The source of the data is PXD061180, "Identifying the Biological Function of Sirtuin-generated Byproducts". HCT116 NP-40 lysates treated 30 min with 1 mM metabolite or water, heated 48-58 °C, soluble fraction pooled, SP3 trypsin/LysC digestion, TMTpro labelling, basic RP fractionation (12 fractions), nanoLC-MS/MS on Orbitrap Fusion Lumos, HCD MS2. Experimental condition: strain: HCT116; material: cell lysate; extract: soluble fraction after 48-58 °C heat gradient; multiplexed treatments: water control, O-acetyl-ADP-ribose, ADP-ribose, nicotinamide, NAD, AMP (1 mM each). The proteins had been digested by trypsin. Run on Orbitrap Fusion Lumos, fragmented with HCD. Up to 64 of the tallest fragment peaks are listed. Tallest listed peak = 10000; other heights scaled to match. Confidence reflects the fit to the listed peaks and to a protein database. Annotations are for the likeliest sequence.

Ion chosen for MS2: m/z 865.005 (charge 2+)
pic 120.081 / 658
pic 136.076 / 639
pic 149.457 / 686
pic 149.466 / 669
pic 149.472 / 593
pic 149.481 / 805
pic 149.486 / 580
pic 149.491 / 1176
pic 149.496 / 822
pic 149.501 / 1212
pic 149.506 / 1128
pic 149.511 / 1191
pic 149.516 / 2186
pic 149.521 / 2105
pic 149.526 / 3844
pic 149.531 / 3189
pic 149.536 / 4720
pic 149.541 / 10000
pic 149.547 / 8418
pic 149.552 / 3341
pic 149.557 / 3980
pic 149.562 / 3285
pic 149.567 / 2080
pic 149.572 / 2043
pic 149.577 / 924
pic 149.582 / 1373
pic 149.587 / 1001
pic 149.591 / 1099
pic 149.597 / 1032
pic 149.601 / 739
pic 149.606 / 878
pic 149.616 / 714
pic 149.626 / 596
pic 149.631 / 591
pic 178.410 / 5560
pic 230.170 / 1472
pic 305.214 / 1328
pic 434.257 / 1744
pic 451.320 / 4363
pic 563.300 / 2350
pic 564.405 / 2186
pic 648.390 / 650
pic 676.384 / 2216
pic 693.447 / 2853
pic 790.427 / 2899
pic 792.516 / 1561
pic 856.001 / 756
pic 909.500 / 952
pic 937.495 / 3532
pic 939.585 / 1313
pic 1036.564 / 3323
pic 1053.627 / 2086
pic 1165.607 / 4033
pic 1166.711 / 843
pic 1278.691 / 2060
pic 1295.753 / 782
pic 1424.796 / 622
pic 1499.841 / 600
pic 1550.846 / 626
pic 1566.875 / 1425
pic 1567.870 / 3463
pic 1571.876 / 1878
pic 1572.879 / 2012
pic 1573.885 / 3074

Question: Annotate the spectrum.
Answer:
  451.320 y1
  1165.607 b7
  937.495 b5
  1036.564 b6
  790.427 b4
  693.447 y3
  563.300 b2
  676.384 b3
  564.405 y2
  1053.627 y6
  1278.691 b8
  434.257 b1
  792.516 y4
  305.214 tag ion
  939.585 y5
  909.500 a5
  1166.711 y7
  1295.753 y8
  856.001 precursor-18^2
  120.081 imm F

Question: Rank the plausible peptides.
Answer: [TMTpro]-EEINFVEIK[TMTpro]
P(correct): 0.99
Not ruled out: none